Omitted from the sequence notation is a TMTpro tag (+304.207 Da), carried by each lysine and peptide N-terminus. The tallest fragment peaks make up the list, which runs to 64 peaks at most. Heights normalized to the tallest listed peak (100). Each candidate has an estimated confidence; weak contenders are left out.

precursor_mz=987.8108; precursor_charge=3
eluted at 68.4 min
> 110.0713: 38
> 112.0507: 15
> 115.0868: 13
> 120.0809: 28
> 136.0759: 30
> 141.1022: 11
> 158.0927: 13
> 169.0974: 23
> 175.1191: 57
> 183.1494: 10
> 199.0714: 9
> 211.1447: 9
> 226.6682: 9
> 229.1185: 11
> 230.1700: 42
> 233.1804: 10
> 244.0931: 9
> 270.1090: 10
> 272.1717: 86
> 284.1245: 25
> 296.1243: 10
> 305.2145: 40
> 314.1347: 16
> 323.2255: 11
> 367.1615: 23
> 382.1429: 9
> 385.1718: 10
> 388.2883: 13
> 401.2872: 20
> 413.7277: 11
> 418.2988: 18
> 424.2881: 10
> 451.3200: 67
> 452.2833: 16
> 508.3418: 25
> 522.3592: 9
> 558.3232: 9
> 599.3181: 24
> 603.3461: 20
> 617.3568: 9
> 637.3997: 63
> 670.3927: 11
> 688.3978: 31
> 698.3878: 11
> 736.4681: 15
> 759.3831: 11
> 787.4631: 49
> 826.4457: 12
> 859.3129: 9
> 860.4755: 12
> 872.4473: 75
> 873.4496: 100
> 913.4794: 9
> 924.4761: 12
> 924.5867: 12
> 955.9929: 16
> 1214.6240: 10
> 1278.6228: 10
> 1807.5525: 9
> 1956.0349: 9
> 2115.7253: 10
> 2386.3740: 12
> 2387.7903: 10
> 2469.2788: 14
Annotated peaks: 451.3200 -> y1+, 637.3997 -> y2+, 736.4681 -> y3+, 452.2833 -> b1+, 599.3181 -> b2+, 698.3878 -> b3+, 826.4457 -> b4+, 913.4794 -> b5+, 1278.6228 -> b8+, 1214.6240 -> b8-CH4SO+, 424.2881 -> a1+, 670.3927 -> a3+, 296.1243 -> int(PTD-H2O), 314.1347 -> int(PTD), 382.1429 -> int(SM[+15.9949]F), 385.1718 -> int(APTD), 120.0809 -> immonium F, 305.2145 -> intact tag
Suggested sequence: FM[+15.9949]VQSM[+15.9949]FAPTDTSDMEAVWK
Assignment confidence: 90%
Molecular formula: C119[13C]14H203N25[15N]4O40S3 | Calculated mass: 2960.4255 Da | Cleavages seen: 9 of 19 | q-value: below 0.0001 | Source protein: Vesicle-associated membrane protein-associated protein B/C (VAPB, O95292) | Protein positions: 88-107 | Neutral mass: 2960.411 Da | Residues whose order the peaks leave open: M6-A8, P9-A17

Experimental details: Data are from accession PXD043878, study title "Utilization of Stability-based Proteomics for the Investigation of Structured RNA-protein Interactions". The sample analysed here came from Homo sapiens. Experimental condition: strain: LNCaP; material: nuclear lysate. Digestion enzyme: trypsin. Which instrument and fragmentation? Orbitrap Exploris 480 and HCD.